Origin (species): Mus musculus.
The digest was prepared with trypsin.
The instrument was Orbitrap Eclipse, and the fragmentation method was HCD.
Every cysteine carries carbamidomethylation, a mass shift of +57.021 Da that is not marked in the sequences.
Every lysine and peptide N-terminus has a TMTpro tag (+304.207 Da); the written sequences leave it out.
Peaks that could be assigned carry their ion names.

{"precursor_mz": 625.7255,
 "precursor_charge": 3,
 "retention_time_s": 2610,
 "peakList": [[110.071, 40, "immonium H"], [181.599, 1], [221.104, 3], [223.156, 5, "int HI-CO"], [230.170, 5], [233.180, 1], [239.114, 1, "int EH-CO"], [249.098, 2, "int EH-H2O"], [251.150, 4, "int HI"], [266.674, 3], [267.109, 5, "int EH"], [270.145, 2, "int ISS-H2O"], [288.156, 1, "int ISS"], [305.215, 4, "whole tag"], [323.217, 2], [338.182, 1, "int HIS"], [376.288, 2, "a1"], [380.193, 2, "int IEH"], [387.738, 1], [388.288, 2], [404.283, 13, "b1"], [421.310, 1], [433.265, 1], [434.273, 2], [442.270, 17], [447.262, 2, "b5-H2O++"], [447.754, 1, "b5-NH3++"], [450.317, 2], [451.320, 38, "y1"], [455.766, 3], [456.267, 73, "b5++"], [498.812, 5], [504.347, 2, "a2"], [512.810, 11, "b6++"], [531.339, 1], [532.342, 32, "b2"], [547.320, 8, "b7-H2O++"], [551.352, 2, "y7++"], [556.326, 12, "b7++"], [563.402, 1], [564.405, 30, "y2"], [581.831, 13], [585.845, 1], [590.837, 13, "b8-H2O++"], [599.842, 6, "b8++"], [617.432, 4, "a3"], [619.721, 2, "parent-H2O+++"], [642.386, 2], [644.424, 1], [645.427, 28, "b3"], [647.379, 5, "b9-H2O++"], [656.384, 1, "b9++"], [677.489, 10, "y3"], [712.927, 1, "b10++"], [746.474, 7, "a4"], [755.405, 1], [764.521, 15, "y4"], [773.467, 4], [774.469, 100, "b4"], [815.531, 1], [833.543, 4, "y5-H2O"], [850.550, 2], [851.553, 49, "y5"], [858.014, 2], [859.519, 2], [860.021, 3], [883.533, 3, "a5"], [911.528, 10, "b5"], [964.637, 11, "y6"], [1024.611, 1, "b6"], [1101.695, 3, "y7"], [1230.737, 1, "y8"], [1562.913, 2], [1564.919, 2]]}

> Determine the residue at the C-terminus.
Lysine, i.e. K.

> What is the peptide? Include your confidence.
VQIEHISSLIK 99%